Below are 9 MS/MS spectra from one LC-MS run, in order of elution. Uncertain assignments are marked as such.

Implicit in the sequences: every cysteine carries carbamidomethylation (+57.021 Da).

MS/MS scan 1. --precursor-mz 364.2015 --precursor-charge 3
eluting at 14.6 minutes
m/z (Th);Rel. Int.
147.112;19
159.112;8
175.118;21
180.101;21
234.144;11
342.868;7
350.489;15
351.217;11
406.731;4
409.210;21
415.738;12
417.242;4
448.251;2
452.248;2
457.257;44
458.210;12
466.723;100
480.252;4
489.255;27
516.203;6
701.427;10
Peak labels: nothing assigned
Best hit: not identified

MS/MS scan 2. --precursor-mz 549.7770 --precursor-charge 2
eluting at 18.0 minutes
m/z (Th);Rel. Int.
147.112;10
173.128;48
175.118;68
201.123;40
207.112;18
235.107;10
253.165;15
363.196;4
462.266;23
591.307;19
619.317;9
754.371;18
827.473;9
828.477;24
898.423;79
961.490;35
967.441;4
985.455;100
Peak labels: 173.128 a2 | 175.118 y1 | 201.123 b2 | 363.196 y3 | 462.266 y4 | 591.307 y5 | 754.371 y6 | 898.423 y8 | 967.441 y9-H2O | 985.455 y9
Best hit: ISGSYEVSTR (confidence 99%)
Precursor mass error: +3.8 ppm | Intensity explained: 75%

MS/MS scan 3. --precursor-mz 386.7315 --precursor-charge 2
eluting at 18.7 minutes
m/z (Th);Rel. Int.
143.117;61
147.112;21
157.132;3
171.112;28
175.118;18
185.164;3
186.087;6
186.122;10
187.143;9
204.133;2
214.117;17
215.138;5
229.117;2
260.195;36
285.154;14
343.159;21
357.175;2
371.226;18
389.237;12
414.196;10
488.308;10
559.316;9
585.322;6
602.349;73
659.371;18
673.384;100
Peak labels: nothing assigned
Best hit: none found

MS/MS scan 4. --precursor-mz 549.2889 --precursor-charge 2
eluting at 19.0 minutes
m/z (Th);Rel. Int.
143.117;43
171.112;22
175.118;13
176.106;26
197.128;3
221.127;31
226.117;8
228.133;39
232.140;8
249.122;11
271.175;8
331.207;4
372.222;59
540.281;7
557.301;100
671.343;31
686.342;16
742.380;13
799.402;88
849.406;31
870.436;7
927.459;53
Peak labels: 143.117 a2 | 171.112 b2 | 175.118 y1 | 228.133 b3 | 232.140 y2 | 331.207 y3 | 540.281 prec-H2O(2+) | 557.301 y5 | 671.343 y6 | 742.380 y7 | 799.402 y8 | 849.406 b10-NH3 | 870.436 y9 | 927.459 y10
Best hit: GLGAGANPEVGR (confidence 99%)
Precursor mass error: +0.7 ppm | Intensity explained: 74%

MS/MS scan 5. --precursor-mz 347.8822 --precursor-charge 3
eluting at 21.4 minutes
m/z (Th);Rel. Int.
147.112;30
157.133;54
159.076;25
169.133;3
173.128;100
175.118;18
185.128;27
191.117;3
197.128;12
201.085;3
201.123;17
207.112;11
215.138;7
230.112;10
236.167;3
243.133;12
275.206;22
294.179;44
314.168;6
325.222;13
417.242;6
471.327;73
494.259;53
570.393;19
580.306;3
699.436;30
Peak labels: 147.112 y1 | 159.076 b2 | 230.112 b3 | 236.167 y4(2+) | 275.206 y2 | 314.168 int(ALE) | 325.222 int(PVK) | 471.327 y4 | 570.393 y5 | 699.436 y6
Best hit: SAALEVPVKK (confidence 98%)
Precursor mass error: +1.7 ppm | Intensity explained: 38%

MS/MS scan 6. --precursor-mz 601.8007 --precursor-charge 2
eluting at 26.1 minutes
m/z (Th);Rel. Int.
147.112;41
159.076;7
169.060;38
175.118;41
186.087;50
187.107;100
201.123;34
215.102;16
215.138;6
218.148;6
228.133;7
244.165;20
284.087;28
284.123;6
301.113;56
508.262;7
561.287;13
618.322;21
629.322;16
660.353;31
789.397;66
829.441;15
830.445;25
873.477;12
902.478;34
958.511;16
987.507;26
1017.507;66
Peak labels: 147.112 y1 | 169.060 b2-NH3 | 186.087 b2 | 187.107 int(DV-CO) | 201.123 y2-NH3 | 215.102 int(DV) | 218.148 y2 | 284.087 b3-NH3 | 301.113 b3 | 561.287 y5 | 660.353 y6 | 789.397 y7 | 902.478 y8 | 1017.507 y9
Best hit: GQDIEVEDVAK (confidence 99%)
Precursor mass error: +3.5 ppm | Intensity explained: 72%

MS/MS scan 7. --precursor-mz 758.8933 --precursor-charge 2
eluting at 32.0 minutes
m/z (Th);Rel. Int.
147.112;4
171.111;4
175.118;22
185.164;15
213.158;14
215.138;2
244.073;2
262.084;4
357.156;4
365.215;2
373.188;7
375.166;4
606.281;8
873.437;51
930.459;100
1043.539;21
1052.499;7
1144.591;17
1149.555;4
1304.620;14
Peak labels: 171.111 int(LG) | 175.118 y1 | 185.164 a2 | 213.158 b2 | 215.138 int(TL) | 244.073 int(CT-H2O) | 262.084 int(CT) | 357.156 int(CTL-H2O) | 373.188 b3 | 375.166 int(CTL) | 606.281 y5 | 873.437 y8 | 930.459 y9 | 1043.539 y10 | 1144.591 y11 | 1304.620 y12
Best hit: IVCTLGPAVNTTDR (confidence 99%)
Precursor mass error: +0.3 ppm | Intensity explained: 94%

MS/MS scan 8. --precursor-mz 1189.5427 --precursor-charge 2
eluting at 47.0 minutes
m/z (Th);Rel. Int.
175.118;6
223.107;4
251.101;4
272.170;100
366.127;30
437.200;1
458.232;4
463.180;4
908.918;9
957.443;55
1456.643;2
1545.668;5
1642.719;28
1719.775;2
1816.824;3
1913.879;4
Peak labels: 175.118 y1 | 223.107 a2 | 251.101 b2 | 272.170 y2 | 366.127 b3 | 908.918 y17(2+) | 957.443 y18(2+) | 1719.775 y16 | 1816.824 y17 | 1913.879 y18
Best hit: SYDVPPPAIEAGSEFSQDTDPR (confidence 90%)
Precursor mass error: -0.1 ppm | Intensity explained: 83%

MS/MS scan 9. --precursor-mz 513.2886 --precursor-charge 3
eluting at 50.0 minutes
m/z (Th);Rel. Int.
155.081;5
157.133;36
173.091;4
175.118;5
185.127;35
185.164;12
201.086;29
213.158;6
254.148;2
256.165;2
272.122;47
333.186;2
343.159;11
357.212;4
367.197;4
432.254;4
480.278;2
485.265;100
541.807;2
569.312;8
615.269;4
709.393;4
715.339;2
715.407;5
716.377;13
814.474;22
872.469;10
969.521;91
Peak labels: nothing assigned
Best hit: no peptide assigned

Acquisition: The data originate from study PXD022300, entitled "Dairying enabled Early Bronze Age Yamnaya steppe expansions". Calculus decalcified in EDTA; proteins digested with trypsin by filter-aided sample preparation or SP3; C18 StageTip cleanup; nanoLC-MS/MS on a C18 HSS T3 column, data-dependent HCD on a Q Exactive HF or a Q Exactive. Experimental condition: organism: Homo sapiens; material: dental calculus (ancient). Protein cleavage by trypsin. Instrument | Q Exactive HF.